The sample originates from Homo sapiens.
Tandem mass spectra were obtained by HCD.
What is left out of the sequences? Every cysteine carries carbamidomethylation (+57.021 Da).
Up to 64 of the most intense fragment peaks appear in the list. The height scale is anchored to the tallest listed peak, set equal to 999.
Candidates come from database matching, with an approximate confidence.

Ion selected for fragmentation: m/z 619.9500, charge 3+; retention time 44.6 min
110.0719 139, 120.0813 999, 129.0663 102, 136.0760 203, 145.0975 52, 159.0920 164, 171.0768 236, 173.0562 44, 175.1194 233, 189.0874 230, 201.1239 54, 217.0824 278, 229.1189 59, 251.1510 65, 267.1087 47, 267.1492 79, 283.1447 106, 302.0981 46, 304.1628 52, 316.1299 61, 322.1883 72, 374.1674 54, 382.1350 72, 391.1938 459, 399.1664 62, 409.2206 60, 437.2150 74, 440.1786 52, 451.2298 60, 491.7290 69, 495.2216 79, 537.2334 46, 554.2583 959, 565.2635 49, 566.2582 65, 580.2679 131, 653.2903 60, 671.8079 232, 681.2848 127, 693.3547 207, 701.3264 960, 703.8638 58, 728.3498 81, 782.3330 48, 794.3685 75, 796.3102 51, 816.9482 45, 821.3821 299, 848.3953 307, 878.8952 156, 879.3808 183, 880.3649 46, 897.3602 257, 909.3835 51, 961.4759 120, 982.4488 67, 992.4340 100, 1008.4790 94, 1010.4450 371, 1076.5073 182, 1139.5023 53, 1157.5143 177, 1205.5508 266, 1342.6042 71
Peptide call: TDGELHEDLFFYSER 99%
Modifications: none | Share of listed intensity explained: 78% | Cleavages seen: 13 of 14 | Organism: Homo sapiens | Observed mass: 1856.828 Da
What each peak is: 110.0719 = immonium H, 120.0813 = immonium F, 136.0760 = immonium Y, 173.0562 = int DG, 175.1194 = y(1), 189.0874 = a(2), 201.1239 = int DL-CO, 217.0824 = b(2), 229.1189 = int DL, 251.1510 = int LH, 267.1087 = int HE, 302.0981 = int DGE, 304.1628 = y(2), 374.1674 = y(3)-NH3, 382.1350 = int HED, 391.1938 = y(3), 437.2150 = int GELH, 440.1786 = b(8)-H2O^2, 495.2216 = int LHED, 537.2334 = y(4)-NH3, 554.2583 = y(4), 653.2903 = b(6), 671.8079 = y(10)^2, 701.3264 = y(5), 728.3498 = y(11)^2, 782.3330 = b(7), 821.3821 = y(13)^2, 848.3953 = y(6), 878.8952 = y(14)^2, 897.3602 = b(8), 961.4759 = y(7), 982.4488 = a(9), 992.4340 = b(9)-H2O, 1010.4450 = b(9), 1076.5073 = y(8), 1139.5023 = b(10)-H2O, 1157.5143 = b(10), 1205.5508 = y(9), 1342.6042 = y(10)